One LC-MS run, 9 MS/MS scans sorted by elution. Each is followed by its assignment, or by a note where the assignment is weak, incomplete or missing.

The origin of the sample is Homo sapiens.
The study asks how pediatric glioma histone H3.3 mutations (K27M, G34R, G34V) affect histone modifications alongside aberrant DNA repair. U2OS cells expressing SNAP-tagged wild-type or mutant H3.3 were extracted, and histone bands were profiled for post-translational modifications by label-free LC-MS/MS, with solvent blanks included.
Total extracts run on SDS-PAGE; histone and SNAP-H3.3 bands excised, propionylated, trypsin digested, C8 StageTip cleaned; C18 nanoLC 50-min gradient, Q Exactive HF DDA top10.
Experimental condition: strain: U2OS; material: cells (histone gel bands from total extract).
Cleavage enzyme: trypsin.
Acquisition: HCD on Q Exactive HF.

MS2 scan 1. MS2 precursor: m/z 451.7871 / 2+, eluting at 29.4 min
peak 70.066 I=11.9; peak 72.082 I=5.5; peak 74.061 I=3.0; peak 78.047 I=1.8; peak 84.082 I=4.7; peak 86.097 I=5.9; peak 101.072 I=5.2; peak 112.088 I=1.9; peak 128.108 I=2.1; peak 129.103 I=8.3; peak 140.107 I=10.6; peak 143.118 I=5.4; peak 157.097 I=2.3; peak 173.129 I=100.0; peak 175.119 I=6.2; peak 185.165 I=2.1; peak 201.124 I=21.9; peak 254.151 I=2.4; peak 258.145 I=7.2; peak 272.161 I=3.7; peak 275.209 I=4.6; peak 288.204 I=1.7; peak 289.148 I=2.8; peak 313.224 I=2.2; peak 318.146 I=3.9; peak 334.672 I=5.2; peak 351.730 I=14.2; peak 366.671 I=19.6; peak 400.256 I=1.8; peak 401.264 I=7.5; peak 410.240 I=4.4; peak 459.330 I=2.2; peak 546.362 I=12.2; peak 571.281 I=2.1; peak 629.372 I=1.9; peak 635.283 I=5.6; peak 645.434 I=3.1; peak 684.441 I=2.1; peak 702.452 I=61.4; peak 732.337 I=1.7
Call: TVGVSK(+56.03)KK (confidence 75%); alternatively TVGVSKK(+56.03)K (confidence 15%)
Marked peaks, taking the likeliest candidate:
* 173.129 = a2
* 702.452 = y6
* 201.124 = b2
* 351.730 = y6 2+
* 546.362 = y4
* 129.103 = y1-H2O
* 401.264 = y7 2+
* 258.145 = b3
* 72.082 = imm V
* 84.082 = imm K-NH3
* 275.209 = y2
* 272.161 = internal SK(+56.03)
* 645.434 = y5
* 74.061 = a1
* 254.151 = internal SK(+56.03)-H2O
* 157.097 = internal VG
* 459.330 = y3
* 313.224 = internal K(+56.03)K
* 684.441 = y6-H2O
* 400.256 = internal SK(+56.03)K

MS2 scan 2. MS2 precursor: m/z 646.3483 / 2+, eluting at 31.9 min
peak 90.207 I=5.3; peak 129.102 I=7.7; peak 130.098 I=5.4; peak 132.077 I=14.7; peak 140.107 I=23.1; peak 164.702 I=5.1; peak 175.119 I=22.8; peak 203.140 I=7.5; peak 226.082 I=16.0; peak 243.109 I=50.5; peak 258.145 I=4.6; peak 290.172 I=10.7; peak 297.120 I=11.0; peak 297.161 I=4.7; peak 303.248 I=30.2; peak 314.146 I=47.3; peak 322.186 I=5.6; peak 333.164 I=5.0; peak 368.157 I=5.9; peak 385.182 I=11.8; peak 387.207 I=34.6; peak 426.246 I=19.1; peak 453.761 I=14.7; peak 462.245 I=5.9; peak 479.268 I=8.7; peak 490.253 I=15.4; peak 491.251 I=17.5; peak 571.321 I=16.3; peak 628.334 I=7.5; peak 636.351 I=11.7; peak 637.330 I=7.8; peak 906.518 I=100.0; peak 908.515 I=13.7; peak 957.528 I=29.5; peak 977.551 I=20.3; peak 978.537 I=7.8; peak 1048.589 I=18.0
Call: NQAAPAQK(+56.03)PPGR isolated at M+1 (confidence 40%); alternatively something else (confidence 60%)
Marked peaks:
* 906.518 = y8
* 243.109 = b2
* 314.146 = b3
* 175.119 = y1
* 977.551 = y9
* 426.246 = y4
* 1048.589 = y10
* 226.082 = b2-NH3
* 453.761 = y8 2+
* 385.182 = b4
* 297.120 = b3-NH3
* 637.330 = precursor-NH3 2+
* 368.157 = b4-NH3

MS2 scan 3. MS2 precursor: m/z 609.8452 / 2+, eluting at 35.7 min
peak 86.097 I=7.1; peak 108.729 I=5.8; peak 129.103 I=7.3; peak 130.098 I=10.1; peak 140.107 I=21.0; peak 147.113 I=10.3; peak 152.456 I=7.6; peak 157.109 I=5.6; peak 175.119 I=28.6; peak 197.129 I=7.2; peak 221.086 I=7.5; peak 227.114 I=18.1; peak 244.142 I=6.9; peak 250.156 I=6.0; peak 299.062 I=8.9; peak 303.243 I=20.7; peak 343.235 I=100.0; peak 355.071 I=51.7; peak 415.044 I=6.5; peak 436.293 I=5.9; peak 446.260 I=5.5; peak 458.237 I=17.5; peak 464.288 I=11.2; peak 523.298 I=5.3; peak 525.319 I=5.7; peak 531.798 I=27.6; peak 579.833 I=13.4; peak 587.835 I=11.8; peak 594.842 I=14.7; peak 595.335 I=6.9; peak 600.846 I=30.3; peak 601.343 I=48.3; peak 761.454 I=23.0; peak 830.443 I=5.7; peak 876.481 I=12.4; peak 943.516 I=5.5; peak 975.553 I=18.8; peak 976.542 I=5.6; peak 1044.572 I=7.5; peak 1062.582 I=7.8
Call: SRVDSK(+56.03)TLTR (confidence 85%); alternatively something else (confidence 15%)
Modifications: propionylation on K6
Formula: C50H91N17O18
Matched intensity: 30%
Marked peaks:
* 600.846 = precursor-H2O 2+
* 175.119 = y1
* 761.454 = y6
* 975.553 = y8
* 227.114 = b2-NH3
* 458.237 = b4
* 876.481 = y7
* 1044.572 = b9
* 86.097 = imm L/I
* 244.142 = b2
* 830.443 = b7
* 157.109 = y1-H2O
* 943.516 = b8

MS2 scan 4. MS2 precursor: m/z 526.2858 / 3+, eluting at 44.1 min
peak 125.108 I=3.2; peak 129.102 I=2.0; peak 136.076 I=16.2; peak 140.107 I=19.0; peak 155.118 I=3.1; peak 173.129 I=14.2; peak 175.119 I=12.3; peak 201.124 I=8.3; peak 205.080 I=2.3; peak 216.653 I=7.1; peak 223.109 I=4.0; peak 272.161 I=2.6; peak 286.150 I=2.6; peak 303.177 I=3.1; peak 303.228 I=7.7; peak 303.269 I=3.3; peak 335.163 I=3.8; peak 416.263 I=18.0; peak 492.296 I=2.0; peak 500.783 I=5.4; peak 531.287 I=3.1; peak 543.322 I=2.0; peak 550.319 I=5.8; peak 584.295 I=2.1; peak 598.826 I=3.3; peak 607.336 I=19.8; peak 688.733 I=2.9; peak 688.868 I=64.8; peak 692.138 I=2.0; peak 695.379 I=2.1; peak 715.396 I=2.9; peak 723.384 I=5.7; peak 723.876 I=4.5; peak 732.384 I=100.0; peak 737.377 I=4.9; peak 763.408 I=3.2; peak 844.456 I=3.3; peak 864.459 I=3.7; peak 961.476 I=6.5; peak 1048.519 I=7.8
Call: LSYNVREK(+56.03)DIQR (confidence 85%); alternatively something else (confidence 15%)
Modifications: propionylation on K8
Formula: C68H113N21O22
Matched intensity: 74%
Marked peaks:
* 732.384 = y11 2+
* 688.868 = y10 2+
* 607.336 = y9 2+
* 416.263 = y3
* 136.076 = imm Y
* 173.129 = a2
* 175.119 = y1
* 201.124 = b2
* 550.319 = y8 2+
* 723.384 = y11-H2O 2+
* 500.783 = y7 2+
* 723.876 = y11-NH3 2+
* 598.826 = y9-NH3 2+
* 844.456 = y6
* 303.177 = y2
* 531.287 = y4
* 286.150 = y2-NH3

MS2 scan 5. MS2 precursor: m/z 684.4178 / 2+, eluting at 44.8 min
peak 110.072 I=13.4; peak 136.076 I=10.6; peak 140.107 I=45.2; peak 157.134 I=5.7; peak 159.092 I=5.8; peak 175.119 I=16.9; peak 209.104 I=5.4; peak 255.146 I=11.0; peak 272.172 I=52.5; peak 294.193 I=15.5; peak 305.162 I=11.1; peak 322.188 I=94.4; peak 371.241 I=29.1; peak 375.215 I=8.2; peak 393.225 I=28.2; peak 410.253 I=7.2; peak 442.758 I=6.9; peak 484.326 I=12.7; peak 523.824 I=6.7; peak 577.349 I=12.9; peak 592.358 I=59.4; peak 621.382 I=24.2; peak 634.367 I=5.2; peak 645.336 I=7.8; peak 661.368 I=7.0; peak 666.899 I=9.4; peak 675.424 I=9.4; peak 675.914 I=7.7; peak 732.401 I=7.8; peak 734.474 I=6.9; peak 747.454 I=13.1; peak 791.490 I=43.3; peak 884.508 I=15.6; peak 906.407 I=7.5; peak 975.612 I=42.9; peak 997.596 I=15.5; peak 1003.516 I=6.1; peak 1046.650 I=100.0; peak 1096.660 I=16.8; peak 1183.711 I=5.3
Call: K(+56.03)HAK(+56.03)GLHIVPR (confidence 50%); alternatively (+56.03)-KHAK(+56.03)GLHIVPR (confidence 40%)
Marked peaks, taking the likeliest candidate:
* 1046.650 = y9
* 322.188 = b2
* 592.358 = y10 2+
* 272.172 = y2
* 791.490 = y7
* 975.612 = y8
* 371.241 = y3
* 393.225 = b3
* 621.382 = y5
* 175.119 = y1
* 1096.660 = b9
* 884.508 = b7
* 997.596 = b8
* 294.193 = a2
* 110.072 = imm H
* 747.454 = b6
* 577.349 = b4
* 484.326 = y4
* 305.162 = b2-NH3
* 255.146 = y2-NH3
* 375.215 = b3-H2O
* 734.474 = y6
* 442.758 = b7 2+
* 523.824 = y9 2+
* 157.134 = a1
* 209.104 = internal HA
* 1183.711 = y10
* 634.367 = b5

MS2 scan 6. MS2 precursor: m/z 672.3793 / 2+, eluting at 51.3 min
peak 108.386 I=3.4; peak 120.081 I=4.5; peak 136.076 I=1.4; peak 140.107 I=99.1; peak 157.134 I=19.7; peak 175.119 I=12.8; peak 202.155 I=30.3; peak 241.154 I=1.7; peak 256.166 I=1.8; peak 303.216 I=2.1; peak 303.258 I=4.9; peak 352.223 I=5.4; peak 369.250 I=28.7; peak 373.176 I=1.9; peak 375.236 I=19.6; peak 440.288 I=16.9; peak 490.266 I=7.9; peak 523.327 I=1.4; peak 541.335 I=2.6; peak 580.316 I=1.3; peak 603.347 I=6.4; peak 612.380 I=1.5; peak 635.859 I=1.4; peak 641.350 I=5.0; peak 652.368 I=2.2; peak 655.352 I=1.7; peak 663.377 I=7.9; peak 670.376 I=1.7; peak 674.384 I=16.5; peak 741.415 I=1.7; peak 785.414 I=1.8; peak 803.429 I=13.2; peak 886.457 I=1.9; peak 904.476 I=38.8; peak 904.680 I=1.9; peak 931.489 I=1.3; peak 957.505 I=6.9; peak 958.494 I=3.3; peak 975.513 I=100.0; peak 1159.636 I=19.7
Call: K(+56.03)K(+56.03)ATEAIDSLR (confidence 90%)
Modifications: propionylation on K1 and propionylation on K2
Formula: C58H102N16O20
Matched intensity: 68%
Marked peaks:
* 975.513 = y9
* 904.476 = y8
* 369.250 = b2
* 157.134 = a1
* 1159.636 = y10
* 375.236 = y3
* 440.288 = b3
* 674.384 = y6
* 803.429 = y7
* 175.119 = y1
* 490.266 = y4
* 663.377 = precursor-H2O 2+
* 957.505 = y9-H2O
* 603.347 = y5
* 352.223 = b2-NH3
* 958.494 = y9-NH3
* 541.335 = b4
* 652.368 = b5-H2O
* 886.457 = y8-H2O
* 785.414 = y7-H2O
* 256.166 = internal K(+56.03)A
* 670.376 = b5
* 741.415 = b6
* 523.327 = b4-H2O
* 580.316 = y10 2+

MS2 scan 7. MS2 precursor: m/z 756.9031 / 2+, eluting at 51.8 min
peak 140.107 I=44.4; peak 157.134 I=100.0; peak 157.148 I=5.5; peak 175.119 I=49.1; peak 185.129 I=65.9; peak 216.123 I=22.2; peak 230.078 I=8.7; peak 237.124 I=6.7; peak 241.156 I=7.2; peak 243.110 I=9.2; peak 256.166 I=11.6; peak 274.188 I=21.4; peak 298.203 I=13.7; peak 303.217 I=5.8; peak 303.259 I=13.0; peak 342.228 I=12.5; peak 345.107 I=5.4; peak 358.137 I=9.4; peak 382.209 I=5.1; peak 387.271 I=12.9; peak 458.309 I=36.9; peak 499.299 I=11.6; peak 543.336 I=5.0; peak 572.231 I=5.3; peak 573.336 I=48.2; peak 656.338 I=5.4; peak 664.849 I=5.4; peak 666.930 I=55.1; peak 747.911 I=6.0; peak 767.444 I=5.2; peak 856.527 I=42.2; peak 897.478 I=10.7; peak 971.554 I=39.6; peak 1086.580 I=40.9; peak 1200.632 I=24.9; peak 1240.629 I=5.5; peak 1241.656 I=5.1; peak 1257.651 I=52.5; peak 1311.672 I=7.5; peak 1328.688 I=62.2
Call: AIAGNDDVK(+56.03)DAIVR (confidence 90%)
Modifications: propionylation on K9
Formula: C64H109N19O23
Matched intensity: 73%
Marked peaks:
* 157.134 = a2
* 185.129 = b2
* 1328.688 = y12
* 1257.651 = y11
* 175.119 = y1
* 573.336 = y5
* 856.527 = y7
* 1086.580 = y9
* 971.554 = y8
* 458.309 = y4
* 1200.632 = y10
* 274.188 = y2
* 387.271 = y3
* 256.166 = b3
* 358.137 = internal AGND
* 243.110 = internal AGN
* 230.078 = internal ND
* 1240.629 = y11-NH3
* 664.849 = y12 2+
* 345.107 = internal NDD
* 656.338 = y12-NH3 2+

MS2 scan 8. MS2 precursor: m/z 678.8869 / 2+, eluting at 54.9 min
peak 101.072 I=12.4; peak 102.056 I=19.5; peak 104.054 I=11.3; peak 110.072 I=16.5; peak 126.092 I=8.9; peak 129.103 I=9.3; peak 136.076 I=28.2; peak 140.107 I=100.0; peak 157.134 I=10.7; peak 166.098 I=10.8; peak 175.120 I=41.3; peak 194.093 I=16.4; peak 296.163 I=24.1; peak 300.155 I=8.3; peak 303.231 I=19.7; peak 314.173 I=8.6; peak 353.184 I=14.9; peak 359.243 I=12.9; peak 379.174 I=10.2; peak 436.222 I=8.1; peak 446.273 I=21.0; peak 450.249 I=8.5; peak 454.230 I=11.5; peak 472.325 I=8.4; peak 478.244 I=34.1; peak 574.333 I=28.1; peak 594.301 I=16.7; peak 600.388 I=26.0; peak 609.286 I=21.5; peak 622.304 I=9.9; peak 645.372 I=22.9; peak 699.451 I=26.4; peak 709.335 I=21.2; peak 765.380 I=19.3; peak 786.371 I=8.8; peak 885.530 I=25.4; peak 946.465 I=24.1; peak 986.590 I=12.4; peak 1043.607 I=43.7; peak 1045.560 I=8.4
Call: EK(+56.03)GTWVQLK(+56.03)R (confidence 90%)
Modifications: propionylation on K2 and propionylation on K9
Formula: C62H101N17O17
Matched intensity: 36%
Marked peaks:
* 1043.607 = y8
* 175.120 = y1
* 699.451 = y5
* 600.388 = y4
* 885.530 = y6
* 296.163 = b2-H2O
* 102.056 = a1
* 353.184 = b3-H2O
* 359.243 = y2
* 986.590 = y7
* 101.072 = imm Q
* 454.230 = b4-H2O
* 314.173 = b2
* 472.325 = y3

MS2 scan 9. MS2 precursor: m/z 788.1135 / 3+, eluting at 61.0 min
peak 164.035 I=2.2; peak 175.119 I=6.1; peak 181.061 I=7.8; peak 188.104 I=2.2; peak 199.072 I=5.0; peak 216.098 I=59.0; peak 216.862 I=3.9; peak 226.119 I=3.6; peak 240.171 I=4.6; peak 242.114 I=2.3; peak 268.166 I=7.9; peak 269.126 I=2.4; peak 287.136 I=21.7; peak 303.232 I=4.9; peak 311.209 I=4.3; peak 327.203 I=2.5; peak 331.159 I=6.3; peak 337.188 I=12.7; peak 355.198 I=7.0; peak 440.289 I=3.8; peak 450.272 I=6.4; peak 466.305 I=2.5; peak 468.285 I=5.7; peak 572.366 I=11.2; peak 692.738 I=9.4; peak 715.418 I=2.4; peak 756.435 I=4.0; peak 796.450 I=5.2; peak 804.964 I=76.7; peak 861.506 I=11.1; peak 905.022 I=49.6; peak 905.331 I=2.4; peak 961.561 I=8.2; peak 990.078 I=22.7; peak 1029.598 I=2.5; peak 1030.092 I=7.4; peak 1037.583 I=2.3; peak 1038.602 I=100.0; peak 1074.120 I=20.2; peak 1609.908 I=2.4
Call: SQAPGISLPGVLVGNK(+56.03)TDLAGRR (confidence 30%); alternatively something else (confidence 70%)
Marked peaks:
* 1038.602 = y20 2+
* 804.964 = y15 2+
* 216.098 = b2
* 905.022 = y17 2+
* 990.078 = y19 2+
* 287.136 = b3
* 1074.120 = y21 2+
* 572.366 = y5
* 861.506 = y16 2+
* 692.738 = y20 3+
* 961.561 = y18 2+
* 268.166 = internal PGI
* 1030.092 = y20-NH3 2+
* 355.198 = internal PGIS
* 175.119 = y1
* 468.285 = internal PGISL
* 796.450 = y15-NH3 2+
* 199.072 = b2-NH3
* 756.435 = y14 2+
* 226.119 = internal APG
* 466.305 = internal PGVLV
* 1029.598 = y20-H2O 2+
* 269.126 = b3-H2O
* 188.104 = a2